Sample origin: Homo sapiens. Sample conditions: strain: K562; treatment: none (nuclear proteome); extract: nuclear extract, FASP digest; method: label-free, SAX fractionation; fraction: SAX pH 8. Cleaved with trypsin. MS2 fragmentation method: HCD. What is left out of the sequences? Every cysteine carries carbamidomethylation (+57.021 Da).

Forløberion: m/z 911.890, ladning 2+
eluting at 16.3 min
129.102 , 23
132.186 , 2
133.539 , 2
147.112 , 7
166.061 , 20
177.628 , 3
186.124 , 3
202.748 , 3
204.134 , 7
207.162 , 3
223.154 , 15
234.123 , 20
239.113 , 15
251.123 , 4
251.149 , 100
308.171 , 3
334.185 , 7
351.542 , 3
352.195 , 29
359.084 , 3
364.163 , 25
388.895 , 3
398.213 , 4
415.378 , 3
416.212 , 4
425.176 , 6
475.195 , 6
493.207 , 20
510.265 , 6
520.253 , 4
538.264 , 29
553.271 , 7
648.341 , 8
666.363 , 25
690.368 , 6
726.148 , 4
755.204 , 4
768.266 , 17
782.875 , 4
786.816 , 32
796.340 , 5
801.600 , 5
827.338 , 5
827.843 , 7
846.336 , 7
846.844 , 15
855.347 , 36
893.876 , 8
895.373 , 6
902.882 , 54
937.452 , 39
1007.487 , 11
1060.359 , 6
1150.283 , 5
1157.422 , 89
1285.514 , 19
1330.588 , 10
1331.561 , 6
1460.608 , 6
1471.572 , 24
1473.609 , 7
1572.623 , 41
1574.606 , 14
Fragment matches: y1 at 147.112 | y2 at 204.134 | y3 at 364.163 | y4 at 493.207 | y6 at 768.266 | y8 at 1060.359 | y9 at 1157.422 | y10 at 1285.514 | y12 at 1471.572 | y13 at 1572.623 | y13++ at 786.816 | y14++ at 855.347 | b2 at 251.149 | b3 at 352.195 | b5 at 538.264 | b6 at 666.363 | y1-H2O at 129.102 | y2-H2O at 186.124 | y4-H2O at 475.195 | y14-H2O++ at 846.336 | y14-NH3++ at 846.844 | b3-H2O at 334.185 | b5-H2O at 520.253 | b6-H2O at 648.341 | a2 at 223.154 | a5 at 510.265 | p-H2O++ at 902.882 | internal HT at 239.113 | internal TGEK at 416.212 | internal HTGE at 425.176
Call: IHTGEKPYECDECGK (90%)
Modified residues: only the fixed ones
Elemental formula: C75H115N21O28S2
Theoretical neutral mass: 1821.7662 Da
Matched intensity: 74%
Bonds covered: 11 of 14